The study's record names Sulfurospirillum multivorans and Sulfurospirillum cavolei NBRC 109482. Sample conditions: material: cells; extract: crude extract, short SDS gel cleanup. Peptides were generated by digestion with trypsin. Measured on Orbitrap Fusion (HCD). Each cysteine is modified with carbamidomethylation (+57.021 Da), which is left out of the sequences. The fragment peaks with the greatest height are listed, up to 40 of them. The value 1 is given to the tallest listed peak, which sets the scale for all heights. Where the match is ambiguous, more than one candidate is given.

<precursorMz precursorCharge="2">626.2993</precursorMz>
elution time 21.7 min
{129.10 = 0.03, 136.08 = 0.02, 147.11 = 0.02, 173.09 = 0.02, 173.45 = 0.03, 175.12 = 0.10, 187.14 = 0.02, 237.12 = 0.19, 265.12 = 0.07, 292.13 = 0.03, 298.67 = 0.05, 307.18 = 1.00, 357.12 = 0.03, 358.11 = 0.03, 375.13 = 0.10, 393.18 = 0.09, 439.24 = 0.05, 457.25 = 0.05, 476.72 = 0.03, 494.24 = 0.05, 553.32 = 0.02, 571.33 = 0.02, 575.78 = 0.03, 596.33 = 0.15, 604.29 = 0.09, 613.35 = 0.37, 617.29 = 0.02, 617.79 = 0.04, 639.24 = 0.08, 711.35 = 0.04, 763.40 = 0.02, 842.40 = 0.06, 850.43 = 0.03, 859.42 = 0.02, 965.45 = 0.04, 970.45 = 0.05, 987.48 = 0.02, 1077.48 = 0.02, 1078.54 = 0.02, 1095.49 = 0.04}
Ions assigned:
y1 +R 175.12
y5 613.35
y5(2+) 307.18
y7 +MD 859.42
y8 +Q 987.48
y8(2+) 494.24
y9(2+) +Y 575.78
b2 +TY 265.12
b3 +Q 393.18
b5 +MD 639.24
b9 1077.48
y5-NH3 596.33
y5-NH3(2+) 298.67
y6-NH3 711.35
y7-NH3 842.40
y8-NH3 970.45
a2 237.12
p-H2O(2+) 617.29
p-NH3(2+) 617.79
int YQ 292.13
int QMD 375.13
int PANR 439.24
Y immonium 136.08
Peptide: TYQMDPANRR (prob. 0.99)
Calculated monoisotopic mass: 1250.5826 Da | Precursor error: +1.2 ppm | Bond coverage: 5 of 9 | From protein: Delta-aminolevulinic acid dehydratase (hemB, A0AA86DXA6) | Protein's organism: Sulfurospirillum multivorans | Residues whose order the peaks leave open: M4-D5, P6-R9
Likely co-fragmented peptide: ATLDSGTSVGTNK (2+, m/z 625.82): y1 147.11, b2 173.09, y8 763.40, y9 850.43, y10 965.45, y11 1078.54